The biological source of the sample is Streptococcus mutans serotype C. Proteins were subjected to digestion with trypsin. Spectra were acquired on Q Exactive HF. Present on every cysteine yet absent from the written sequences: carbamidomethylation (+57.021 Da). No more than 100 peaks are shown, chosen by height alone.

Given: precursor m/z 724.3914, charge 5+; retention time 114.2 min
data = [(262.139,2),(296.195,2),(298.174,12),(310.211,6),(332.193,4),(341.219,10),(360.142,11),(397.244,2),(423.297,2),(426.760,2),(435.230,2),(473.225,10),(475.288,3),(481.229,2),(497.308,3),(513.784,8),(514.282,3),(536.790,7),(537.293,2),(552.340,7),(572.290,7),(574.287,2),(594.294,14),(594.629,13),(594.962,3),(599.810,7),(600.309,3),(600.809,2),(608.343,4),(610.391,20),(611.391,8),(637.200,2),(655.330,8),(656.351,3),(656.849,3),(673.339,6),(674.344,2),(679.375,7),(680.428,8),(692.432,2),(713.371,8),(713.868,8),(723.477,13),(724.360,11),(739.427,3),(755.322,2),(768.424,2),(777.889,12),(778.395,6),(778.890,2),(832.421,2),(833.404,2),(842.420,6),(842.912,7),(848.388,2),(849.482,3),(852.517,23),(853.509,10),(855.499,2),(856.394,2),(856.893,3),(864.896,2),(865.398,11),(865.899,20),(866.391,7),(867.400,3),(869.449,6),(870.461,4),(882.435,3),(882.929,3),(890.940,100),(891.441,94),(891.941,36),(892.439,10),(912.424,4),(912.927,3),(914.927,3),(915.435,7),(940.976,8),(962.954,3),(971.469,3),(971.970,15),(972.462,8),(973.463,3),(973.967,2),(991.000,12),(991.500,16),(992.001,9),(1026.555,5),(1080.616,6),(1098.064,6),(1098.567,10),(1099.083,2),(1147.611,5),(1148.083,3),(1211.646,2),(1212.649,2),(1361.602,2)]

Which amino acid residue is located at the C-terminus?
The residue is arginine (R).

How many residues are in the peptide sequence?
It has 33 residues.

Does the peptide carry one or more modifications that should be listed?
No.

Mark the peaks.
y16^2 (890.94), y16^2 M+1 (891.44), y16^2 M+2 (891.94), b8 (852.52), b6 (610.39), y18^2 M+1 (991.50), y16^3 (594.29), y16^3 M+1 (594.63), y14^2 (777.89), internal TVP (298.17), y18^2 (991.00), internal PMM (360.14), y20^2 M+1 (1098.57), internal PMML (473.23), y16^2 M+3 (892.44), y18^2 M+2 (992.00), y13^2 (713.37), y13^2 M+1 (713.87), y9^2 (513.78), b6 M+1 (611.39), y11^2 (599.81), internal PMMLV (572.29), internal PVILE (552.34), y14^2 M+1 (778.40), internal PVI (310.21), internal PMMLVT (673.34), b10 (1080.62), y15^2 (842.42), y20^2 (1098.06), y9 (1026.56), y21^2 (1147.61), y6 (739.43), y12^2 (656.35), y16-NH3^2 (882.44), b5 (497.31), y11^2 M+1 (600.31), b9^2 (475.29), y12^2 M+1 (656.85), y16-NH3^2 M+1 (882.93), y9^2 M+1 (514.28), y16^3 M+2 (594.96), b11 (1211.65), b11 M+1 (1212.65), b8^2 (426.76), y15-H2O^2 (833.40), internal PMMLVT M+1 (674.34), y14^2 M+2 (778.89), y11^2 M+2 (600.81), internal PVIL (423.30)

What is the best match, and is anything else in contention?
TAKPVILEPMMLVTITVPEENLGDVMGHVTARR (prob. 0.99)

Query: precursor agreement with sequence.
m/z calculated: 724.3901. Resulting error: +1.7 ppm.

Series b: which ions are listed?
b5, b6, b8, b9, b10 and b11.